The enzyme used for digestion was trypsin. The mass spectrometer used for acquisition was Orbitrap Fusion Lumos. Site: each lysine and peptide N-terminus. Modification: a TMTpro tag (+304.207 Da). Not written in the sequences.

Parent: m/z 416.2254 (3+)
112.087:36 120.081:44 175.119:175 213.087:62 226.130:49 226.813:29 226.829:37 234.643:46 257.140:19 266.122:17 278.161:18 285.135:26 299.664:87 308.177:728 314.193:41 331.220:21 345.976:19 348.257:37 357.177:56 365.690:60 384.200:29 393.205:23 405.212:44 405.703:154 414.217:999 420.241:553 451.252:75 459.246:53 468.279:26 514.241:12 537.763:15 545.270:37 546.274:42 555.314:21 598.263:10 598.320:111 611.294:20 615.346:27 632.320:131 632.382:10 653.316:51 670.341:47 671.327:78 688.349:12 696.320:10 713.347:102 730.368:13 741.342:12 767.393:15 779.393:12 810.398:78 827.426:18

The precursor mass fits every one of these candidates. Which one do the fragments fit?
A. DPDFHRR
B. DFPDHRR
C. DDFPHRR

DPDFHRR, option A. The counts of b and y ions that match are 13 for A, 8 for B and 8 for C.

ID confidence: confident, 99%
Annotation:
y(6)++	414.22
y(4)++	308.18
b(1)	420.24
y(1)	175.12
y(6)-NH3++	405.70
b(3)	632.32
y(4)-NH3	598.32
y(5)-NH3	713.35
y(4)-NH3++	299.66
y(6)-NH3	810.40
y(3)-NH3	451.25
internal-PD	213.09
y(5)++	365.69
y(5)-NH3++	357.18
internal-PDFHR	653.32
y(3)-NH3++	226.13
y(3)++	234.64
y(6)-H2O++	405.21
imm. F	120.08
y(2)-NH3	314.19
imm. R-NH3	112.09
y(4)	615.35
internal-FH	285.14
y(3)	468.28
y(2)	331.22
internal-FH-CO	257.14
y(6)	827.43
y(5)	730.37
b(4)	779.39